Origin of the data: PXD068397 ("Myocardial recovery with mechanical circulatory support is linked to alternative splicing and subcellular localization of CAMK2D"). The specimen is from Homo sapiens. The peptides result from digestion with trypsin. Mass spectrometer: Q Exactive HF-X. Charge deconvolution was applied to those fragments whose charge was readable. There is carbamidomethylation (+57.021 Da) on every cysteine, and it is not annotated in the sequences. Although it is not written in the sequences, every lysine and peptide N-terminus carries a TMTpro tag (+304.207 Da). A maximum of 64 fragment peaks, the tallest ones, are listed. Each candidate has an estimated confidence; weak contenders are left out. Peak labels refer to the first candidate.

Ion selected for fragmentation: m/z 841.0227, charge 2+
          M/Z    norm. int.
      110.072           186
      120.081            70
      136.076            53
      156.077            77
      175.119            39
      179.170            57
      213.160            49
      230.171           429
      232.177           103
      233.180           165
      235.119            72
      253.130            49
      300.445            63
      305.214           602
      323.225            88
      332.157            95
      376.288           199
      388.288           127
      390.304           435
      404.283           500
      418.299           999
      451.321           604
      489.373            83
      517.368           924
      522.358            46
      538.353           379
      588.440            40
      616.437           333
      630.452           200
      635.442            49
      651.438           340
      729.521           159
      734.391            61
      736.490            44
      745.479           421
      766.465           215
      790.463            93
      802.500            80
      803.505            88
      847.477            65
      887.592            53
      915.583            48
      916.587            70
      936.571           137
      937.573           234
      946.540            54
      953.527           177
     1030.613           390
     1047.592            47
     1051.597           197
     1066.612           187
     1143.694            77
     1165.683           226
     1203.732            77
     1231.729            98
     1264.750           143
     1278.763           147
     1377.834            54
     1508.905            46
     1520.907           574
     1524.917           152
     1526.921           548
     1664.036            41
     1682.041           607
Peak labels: 418.299 (b1+); 517.368 (b2+); 451.321 (y1+); 305.214 (whole tag); 390.304 (a1+); 745.479 (b4+); 1030.613 (b7+); 538.353 (y2+); 651.438 (y3+); 766.465 (y4+); 630.452 (b3+); 1051.597 (y7+); 936.571 (y6+); 489.373 (a2+); 802.500 (b5+); 1143.694 (b8+); 887.592 (a6+); 213.160 (internal VI); 915.583 (b6+)
Candidate sequences:
1. IVIDGIDISK: 0.99
PTMs: only the fixed ones
Elemental formula: C64[13C]14H135N13[15N]4O22
Intensity explained: 48%
Bonds covered: 9 of 9
Protein: ATP-binding cassette sub-family C member 9 (ABCC9, O60706)
Residues: 1370-1379
Measured neutral mass: 1680.031 Da